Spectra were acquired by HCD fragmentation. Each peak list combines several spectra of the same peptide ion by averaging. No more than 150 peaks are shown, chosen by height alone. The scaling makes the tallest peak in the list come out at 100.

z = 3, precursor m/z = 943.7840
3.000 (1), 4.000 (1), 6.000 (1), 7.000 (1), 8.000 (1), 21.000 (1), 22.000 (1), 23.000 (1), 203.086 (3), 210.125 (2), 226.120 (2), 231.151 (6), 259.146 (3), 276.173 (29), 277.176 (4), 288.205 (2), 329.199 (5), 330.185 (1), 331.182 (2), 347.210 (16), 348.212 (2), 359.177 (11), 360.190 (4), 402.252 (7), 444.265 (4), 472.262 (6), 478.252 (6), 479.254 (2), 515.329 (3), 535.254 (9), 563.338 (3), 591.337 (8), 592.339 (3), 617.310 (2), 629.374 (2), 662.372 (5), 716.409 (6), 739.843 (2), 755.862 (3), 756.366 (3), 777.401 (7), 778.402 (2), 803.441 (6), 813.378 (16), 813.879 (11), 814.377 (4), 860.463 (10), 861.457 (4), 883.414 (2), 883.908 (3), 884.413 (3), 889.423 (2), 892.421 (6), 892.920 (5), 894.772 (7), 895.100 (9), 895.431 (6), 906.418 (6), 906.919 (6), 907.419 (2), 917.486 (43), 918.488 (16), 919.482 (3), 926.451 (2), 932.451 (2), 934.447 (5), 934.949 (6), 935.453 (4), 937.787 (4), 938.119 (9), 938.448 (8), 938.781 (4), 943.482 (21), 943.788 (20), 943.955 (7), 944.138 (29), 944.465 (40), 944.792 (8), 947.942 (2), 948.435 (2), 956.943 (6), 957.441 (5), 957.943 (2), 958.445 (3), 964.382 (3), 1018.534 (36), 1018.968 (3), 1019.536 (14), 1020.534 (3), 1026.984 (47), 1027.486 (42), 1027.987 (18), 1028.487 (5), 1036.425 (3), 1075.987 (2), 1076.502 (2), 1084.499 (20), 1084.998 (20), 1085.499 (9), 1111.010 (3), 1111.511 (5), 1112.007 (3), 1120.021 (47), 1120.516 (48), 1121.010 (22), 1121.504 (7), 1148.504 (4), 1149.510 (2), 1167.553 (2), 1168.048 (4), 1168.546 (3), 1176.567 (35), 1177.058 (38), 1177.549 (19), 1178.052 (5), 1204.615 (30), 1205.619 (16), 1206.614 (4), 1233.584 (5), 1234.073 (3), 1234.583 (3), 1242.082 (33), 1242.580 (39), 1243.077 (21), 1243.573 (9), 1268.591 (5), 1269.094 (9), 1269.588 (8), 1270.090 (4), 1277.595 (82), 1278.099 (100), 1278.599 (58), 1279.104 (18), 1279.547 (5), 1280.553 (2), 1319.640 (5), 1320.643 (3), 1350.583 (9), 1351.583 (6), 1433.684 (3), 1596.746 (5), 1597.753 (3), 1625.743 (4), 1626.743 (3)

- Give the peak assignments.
  1278.099 y_23^2 isotope, 1277.595 y_23^2, 1278.599 y_23^2 2nd isotope, 1120.516 y_20^2 isotope, 1120.021 y_20^2, 1026.984 y_18^2, 917.486 y_9, 1027.486 y_18^2 isotope, 944.465 precursor^3 2nd isotope, 1242.580 y_22^2 isotope, 1177.058 y_21^2 isotope, 1018.534 y_10, 1176.567 y_21^2, 1242.082 y_22^2, 1204.615 y_11, 944.138 precursor^3 isotope, 276.173 b_2, 1121.010 y_20^2 2nd isotope, 1243.077 y_22^2 2nd isotope, 1084.499 y_19^2, 943.788 precursor^3, 1084.998 y_19^2 isotope, 1177.549 y_21^2 2nd isotope, 1027.987 y_18^2 2nd isotope, 1279.104 y_23^2 3rd isotope, 918.488 y_9 isotope, 1205.619 y_11 isotope, 347.210 b_3, 813.378 b_14^2, 1019.536 y_10 isotope, 813.879 b_14^2 isotope, 860.463 y_8, 1269.094 y_23-NH3^2, 1243.573 y_22^2 3rd isotope, 895.100 y_24^3 isotope, 938.119 precursor-NH3^3, 1085.499 y_19^2 2nd isotope, 591.337 b_5, 944.792 precursor^3 3rd isotope, 1269.588 y_23-NH3^2 isotope, 938.448 precursor-NH3^3 isotope, 777.401 b_7, 402.252 y_3, 894.772 y_24^3, 1121.504 y_20^2 3rd isotope, 934.949 y_16^2 isotope, 478.252 b_4, 906.418 b_15^2, 716.409 y_6, 956.943 b_16^2, 895.431 y_24^3 2nd isotope, 906.919 b_15^2 isotope, 803.441 y_7, 1028.487 y_18^2 3rd isotope, 957.441 b_16^2 isotope, 1178.052 y_21^2 3rd isotope, 1596.746 y_14, 1319.640 y_12, 329.199 b_3-H2O, 934.447 y_16^2, 662.372 b_6, 1268.591 y_23-H2O^2, 1111.511 y_20-NH3^2, 938.781 precursor-NH3^3 2nd isotope, 814.377 b_14^2 2nd isotope, 935.453 y_16^2 2nd isotope, 1625.743 b_14, 1270.090 y_23-NH3^2 2nd isotope, 1206.614 y_11 2nd isotope, 861.457 y_8 isotope, 277.176 b_2 isotope, 1168.048 y_21-NH3^2, 937.787 precursor-H2O^3, 444.265 int(KAML), 563.338 a_5, 1112.007 y_20-NH3^2 isotope, 1597.753 a_14, 259.146 b_2-NH3, 958.445 b_16^2 3rd isotope, 1168.546 y_21-NH3^2 isotope, 515.329 y_4, 1626.743 b_14 isotope, 919.482 y_9 2nd isotope, 203.086 int(AM), 1020.534 y_10 2nd isotope, 1320.643 y_12 isotope, 755.862 b_13^2, 756.366 b_13^2 isotope, 1433.684 y_13, 592.339 b_5 isotope, 1111.010 y_20-H2O^2, 1075.987 y_19-NH3^2, 348.212 b_3 isotope, 957.943 b_16^2 2nd isotope, 778.402 b_7 isotope, 948.435 b_16-H2O^2 isotope, 1076.502 y_19-NH3^2 isotope, 907.419 b_15^2 2nd isotope, 629.374 y_5, 617.310 b_11^2, 1167.553 y_21-H2O^2, 947.942 b_16-H2O^2, 331.182 int(KAM), 479.254 b_4 isotope, 288.205 y_2, 330.185 b_3-NH3

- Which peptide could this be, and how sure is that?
  FKAMLADGQRDYNDWTGGSSNLNIR
Estimated confidence: 99%